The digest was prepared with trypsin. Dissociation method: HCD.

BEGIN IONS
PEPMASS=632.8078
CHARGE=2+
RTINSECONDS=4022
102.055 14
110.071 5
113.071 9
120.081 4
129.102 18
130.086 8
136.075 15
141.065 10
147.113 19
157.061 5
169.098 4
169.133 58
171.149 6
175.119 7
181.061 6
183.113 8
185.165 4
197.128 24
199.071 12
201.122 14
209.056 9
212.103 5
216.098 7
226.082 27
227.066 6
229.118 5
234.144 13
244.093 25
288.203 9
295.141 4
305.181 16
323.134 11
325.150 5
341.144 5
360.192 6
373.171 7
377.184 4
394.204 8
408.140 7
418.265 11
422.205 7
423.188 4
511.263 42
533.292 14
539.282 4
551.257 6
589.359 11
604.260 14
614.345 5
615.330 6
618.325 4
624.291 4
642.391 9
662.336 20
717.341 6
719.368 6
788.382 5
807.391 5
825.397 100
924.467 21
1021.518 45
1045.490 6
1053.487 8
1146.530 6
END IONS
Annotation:
147.11	y1 +K
234.14	y2 +S
305.18	y3 +A
418.27	y4 +I
533.29	y5 +D
662.34	y6 +E
825.40	y7 +Y
924.47	y8 +V
1021.52	y9 +P
511.26	y9(2+)
244.09	b2 +EN
341.14	b3 +P
129.10	y1-H2O
130.09	y1-NH3
807.39	y7-H2O
226.08	b2-H2O
227.07	b2-NH3
323.13	b3-H2O
422.21	b4-H2O
423.19	b4-NH3
102.06	a1
216.10	a2
624.29	precursor-NH3(2+)
169.13	internal PV-CO
197.13	internal PV
201.12	internal DI-CO
212.10	internal NP
229.12	internal DI
360.19	internal PVY
408.14	internal YED
604.26	internal PVYED
717.34	internal PVYEDI
136.08	imm Y
Sequence: ENPVYEDIASK, probability 99%
PTMs: none
Mass error: +2.2 ppm
Cleavages seen: 9 of 10
Neutral mass: 1263.601 Da